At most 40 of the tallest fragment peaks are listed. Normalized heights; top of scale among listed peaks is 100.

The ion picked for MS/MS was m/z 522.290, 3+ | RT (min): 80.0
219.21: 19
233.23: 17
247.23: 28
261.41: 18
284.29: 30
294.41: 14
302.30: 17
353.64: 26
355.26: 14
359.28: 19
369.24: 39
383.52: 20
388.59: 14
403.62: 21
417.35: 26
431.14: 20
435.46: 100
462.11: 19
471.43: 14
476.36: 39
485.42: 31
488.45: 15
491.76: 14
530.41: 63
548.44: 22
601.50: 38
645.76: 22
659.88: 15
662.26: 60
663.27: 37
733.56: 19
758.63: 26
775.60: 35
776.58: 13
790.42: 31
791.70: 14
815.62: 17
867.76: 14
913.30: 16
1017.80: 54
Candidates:
  VFVAIPYLNLAC(cam)GK (confidence 0.99)
Molecular formula: C74H117N17O18S
Calculated mass: 1563.8483 Da
Bond coverage: 9 of 13
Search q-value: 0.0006
Peaks accounted for: 435.46 = y4; 548.44 = y5; 662.26 = y6; 775.60 = y7; 388.59 = y7^2; 659.88 = y12^2; 733.56 = y13^2; 247.23 = b2; 417.35 = b4; 530.41 = b5; 790.42 = b7; 1017.80 = b9; 601.50 = b11^2; 219.21 = a2; 776.58 = y7+i

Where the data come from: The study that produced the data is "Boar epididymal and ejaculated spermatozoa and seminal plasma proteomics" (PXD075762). Sample source (organism): Sus scrofa domesticus. Sample details: strain: Pietrain; material: ejaculated spermatozoa; health: mature fertile; fraction: gel band 18; extract: SDS extraction, SDS-PAGE in-gel tryptic digest. Proteins were subjected to digestion with trypsin. These are CID spectra acquired on LTQ Orbitrap Velos. Fragment masses are of low resolution, good to about 0.5 m/z.